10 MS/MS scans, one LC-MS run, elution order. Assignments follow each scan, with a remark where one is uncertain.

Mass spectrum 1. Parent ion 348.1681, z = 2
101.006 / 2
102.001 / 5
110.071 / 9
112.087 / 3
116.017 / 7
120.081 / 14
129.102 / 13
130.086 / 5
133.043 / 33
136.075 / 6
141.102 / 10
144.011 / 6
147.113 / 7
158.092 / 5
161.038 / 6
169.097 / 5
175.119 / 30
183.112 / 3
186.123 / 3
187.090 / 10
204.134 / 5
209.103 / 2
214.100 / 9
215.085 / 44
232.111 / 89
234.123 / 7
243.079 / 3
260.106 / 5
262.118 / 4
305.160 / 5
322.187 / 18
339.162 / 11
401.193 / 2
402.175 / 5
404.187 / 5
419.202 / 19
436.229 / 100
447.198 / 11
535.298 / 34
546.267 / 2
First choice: unknown

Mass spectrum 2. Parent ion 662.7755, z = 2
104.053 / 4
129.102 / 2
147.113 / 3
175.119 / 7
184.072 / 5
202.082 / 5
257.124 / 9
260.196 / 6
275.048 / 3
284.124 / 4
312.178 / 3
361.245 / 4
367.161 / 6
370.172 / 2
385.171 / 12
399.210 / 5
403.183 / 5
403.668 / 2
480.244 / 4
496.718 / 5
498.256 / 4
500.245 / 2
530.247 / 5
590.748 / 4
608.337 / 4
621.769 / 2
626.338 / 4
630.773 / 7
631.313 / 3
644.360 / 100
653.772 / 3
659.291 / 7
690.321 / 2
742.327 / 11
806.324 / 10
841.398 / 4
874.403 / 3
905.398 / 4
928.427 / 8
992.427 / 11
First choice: GSGMSVM(ox)EMSHR [0.99]
Modifications: oxidation on M7
Theoretical neutral mass: 1323.5370 Da
Error: -0.4 ppm
What each peak is:
175.119 y1
312.178 y2
399.210 y3
530.247 y4
659.291 y5
806.324 y6
403.668 y6++
905.398 y7
992.427 y8
496.718 y8++
590.748 y10++
202.082 b3
742.327 y6-CH4SO
841.398 y7-CH4SO
928.427 y8-CH4SO
184.072 b3-H2O
630.773 prec-CH4SO++
653.772 prec-H2O++
104.053 Imm-M

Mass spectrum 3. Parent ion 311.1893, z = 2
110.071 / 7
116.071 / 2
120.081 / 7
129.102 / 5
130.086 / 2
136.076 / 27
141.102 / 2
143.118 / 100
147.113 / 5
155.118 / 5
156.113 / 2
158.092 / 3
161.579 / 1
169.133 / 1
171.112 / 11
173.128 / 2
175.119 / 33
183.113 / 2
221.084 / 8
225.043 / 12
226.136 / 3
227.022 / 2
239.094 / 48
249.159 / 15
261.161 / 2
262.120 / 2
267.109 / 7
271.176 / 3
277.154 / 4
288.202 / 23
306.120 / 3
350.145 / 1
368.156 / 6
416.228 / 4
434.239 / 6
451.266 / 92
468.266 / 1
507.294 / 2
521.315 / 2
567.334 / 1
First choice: unassigned

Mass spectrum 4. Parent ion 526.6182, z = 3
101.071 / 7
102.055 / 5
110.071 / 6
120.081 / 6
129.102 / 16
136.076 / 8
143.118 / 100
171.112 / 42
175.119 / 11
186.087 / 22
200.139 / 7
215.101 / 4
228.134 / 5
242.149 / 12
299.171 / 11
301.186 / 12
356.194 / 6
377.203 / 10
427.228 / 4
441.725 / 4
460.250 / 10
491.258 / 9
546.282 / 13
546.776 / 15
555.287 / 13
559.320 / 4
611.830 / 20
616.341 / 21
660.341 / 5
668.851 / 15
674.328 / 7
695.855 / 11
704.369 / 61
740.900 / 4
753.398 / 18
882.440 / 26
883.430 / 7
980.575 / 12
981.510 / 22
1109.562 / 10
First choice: AVANLQVEHGVGVER [0.99]
Modifications: none
Theoretical neutral mass: 1576.8322 Da
Error: +0.4 ppm
Organism: Marchantia polymorpha
What each peak is:
175.119 y1
460.250 y4
559.320 y5
616.341 y6
753.398 y7
377.203 y7++
882.440 y8
441.725 y8++
981.510 y9
491.258 y9++
1109.562 y10
555.287 y10++
611.830 y11++
668.851 y12++
704.369 y13++
171.112 b2
242.149 b3
356.194 b4
546.282 y10-H2O++
546.776 y10-NH3++
660.341 y12-NH3++
695.855 y13-NH3++
143.118 a2
186.087 internal AN
200.139 internal NL-CO
228.134 internal NL
299.171 internal ANL
427.228 internal ANLQ
101.071 Imm-Q
102.055 Imm-E
110.071 Imm-H

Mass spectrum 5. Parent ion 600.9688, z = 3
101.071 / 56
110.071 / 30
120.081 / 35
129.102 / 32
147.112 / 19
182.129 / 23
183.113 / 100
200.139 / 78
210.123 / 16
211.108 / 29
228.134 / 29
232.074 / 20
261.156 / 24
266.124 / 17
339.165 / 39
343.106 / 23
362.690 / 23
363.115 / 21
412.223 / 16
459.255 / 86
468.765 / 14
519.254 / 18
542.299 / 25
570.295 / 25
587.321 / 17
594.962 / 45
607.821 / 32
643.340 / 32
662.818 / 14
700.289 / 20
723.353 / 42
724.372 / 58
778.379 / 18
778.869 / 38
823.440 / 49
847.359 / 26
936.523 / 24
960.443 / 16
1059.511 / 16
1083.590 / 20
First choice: QVQC(cam)AMFIVHQPTNK [0.99]
Modifications: carbamidomethylation on C4
Theoretical neutral mass: 1799.8811 Da
Error: +1.9 ppm
Organism: Marchantia polymorpha
What each peak is:
147.112 y1
261.156 y2
459.255 y4
724.372 y6
362.690 y6++
823.440 y7
412.223 y7++
936.523 y8
468.765 y8++
1083.590 y9
542.299 y9++
607.821 y10++
643.340 y11++
723.353 y12++
228.134 b2
129.102 y1-H2O
778.379 y13-H2O++
778.869 y13-NH3++
210.123 b2-H2O
211.108 b2-NH3
339.165 b3-NH3
700.289 b6-H2O
847.359 b7-H2O
960.443 b8-H2O
1059.511 b9-H2O
662.818 b11-H2O++
101.071 a1
200.139 a2
594.962 prec-H2O+++
232.074 internal C(cam)A
266.124 internal HQ
363.115 internal C(cam)AM
110.071 Imm-H
120.081 Imm-F

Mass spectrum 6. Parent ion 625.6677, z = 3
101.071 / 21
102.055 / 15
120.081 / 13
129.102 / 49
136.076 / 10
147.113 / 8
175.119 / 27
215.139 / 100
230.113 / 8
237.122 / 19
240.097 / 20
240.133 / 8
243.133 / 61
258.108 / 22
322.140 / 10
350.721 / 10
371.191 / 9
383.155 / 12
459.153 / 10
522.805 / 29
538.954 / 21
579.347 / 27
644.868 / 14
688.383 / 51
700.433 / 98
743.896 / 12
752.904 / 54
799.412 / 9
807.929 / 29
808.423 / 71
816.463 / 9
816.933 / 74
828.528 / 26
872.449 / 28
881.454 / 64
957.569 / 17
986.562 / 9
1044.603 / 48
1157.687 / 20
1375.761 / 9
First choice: IEQESMLSEKPTTLLR [0.99]
Modifications: none
Theoretical neutral mass: 1873.9819 Da
Error: -0.3 ppm
Organism: Marchantia polymorpha
What each peak is:
175.119 y1
700.433 y6
350.721 y6++
828.528 y7
957.569 y8
1044.603 y9
522.805 y9++
1157.687 y10
579.347 y10++
644.868 y11++
1375.761 y12
688.383 y12++
752.904 y13++
816.933 y14++
881.454 y15++
243.133 b2
371.191 b3
743.896 y13-H2O++
807.929 y14-H2O++
808.423 y14-NH3++
872.449 y15-H2O++
215.139 a2
230.113 internal EQ-CO
240.097 internal EQ-H2O
258.108 internal EQ
101.071 Imm-Q
102.055 Imm-E

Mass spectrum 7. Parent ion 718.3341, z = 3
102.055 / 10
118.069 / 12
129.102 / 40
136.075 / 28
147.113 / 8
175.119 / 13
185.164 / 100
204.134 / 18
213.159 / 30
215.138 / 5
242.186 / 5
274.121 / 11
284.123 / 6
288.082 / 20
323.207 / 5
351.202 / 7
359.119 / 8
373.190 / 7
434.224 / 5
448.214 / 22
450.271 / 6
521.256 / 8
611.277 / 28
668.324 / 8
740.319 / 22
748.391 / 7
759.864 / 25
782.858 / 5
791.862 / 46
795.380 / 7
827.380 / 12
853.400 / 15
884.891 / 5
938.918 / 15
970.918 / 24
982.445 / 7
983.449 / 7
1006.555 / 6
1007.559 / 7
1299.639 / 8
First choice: IVGDDAPGETFHM(ox)VFSTEGK [0.90]
Modifications: oxidation on M13
Theoretical neutral mass: 2151.9783 Da
Error: +1.0 ppm
Organism: Marchantia polymorpha
What each peak is:
147.113 y1
204.134 y2
434.224 y4
521.256 y5
791.862 y14++
827.380 y15++
884.891 y16++
970.918 y18++
213.159 b2
668.324 b7
129.102 y1-H2O
759.864 y14-CH4SO++
782.858 y14-H2O++
795.380 y15-CH4SO++
938.918 y18-CH4SO++
611.277 b12-H2O++
185.164 a2
242.186 a3
284.123 internal DAP
288.082 internal GDD
359.119 internal GDDA
102.055 Imm-E
Likely co-fragmented peptide: KLPGPVVGEEYELEYGTDR (3+, m/z 717.69): y1 175.119, y4 448.214, y6 740.319, y7 853.400, y8 982.445, b10 1006.555

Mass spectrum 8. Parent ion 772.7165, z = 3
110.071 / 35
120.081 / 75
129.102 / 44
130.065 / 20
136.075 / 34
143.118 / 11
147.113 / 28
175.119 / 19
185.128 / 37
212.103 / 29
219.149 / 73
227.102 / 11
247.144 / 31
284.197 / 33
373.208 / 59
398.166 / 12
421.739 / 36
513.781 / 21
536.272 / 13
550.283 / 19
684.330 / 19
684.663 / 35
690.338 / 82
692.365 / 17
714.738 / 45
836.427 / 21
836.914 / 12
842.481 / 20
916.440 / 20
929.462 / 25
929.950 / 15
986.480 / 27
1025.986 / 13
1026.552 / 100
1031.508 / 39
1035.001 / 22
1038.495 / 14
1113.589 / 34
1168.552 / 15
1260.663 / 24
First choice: no peptide assigned

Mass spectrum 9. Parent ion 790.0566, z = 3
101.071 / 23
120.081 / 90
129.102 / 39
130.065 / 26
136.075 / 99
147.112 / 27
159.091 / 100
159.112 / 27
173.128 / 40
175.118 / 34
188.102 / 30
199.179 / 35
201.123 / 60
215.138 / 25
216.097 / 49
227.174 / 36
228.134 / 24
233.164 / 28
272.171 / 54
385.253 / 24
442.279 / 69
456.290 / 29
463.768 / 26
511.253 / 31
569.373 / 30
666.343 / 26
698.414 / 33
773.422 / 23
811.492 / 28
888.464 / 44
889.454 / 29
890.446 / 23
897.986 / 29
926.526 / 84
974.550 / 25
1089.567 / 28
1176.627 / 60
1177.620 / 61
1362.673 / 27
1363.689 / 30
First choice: unknown

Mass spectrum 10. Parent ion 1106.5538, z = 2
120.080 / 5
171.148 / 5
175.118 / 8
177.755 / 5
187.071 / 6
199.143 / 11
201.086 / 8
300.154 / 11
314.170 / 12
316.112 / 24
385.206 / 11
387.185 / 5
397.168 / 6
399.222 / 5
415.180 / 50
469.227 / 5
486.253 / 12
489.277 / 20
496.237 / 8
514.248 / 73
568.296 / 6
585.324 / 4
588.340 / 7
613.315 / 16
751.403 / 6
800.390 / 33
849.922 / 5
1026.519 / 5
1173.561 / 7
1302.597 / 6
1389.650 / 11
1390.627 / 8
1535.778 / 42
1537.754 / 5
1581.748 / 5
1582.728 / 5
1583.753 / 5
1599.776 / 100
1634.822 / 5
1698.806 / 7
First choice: VVDAEVPLSEM(ox)FQYVSNLR [0.99]
Modifications: oxidation on M11
Theoretical neutral mass: 2211.0882 Da
Error: +2.2 ppm
Organism: Marchantia polymorpha
What each peak is:
175.118 y1
489.277 y4
588.340 y5
751.403 y6
1026.519 y8
1173.561 y9
1302.597 y10
1389.650 y11
1599.776 y13
800.390 y13++
849.922 y14++
199.143 b2
314.170 b3
385.206 b4
514.248 b5
613.315 b6
1535.778 y13-CH4SO
1581.748 y13-H2O
1582.728 y13-NH3
496.237 b5-H2O
171.148 a2
486.253 a5
585.324 a6
187.071 internal DA
201.086 internal AE
300.154 internal AEV
316.112 internal DAE
415.180 internal VDAE
120.080 Imm-F

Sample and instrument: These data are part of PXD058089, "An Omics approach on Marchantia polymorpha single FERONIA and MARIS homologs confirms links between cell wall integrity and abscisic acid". Derived from Marchantia polymorpha. Conditions of this sample: run type: fraction series; material: thallus with rhizoids; pooled conditions: Tak-1, Tak-2, Mpfer-1, Mpmri-1; extract: strong cation exchange fractionation; fraction: SCX fraction 8. Enzyme used for proteolysis: trypsin. Fragmentation: HCD; instrument: Q Exactive Plus.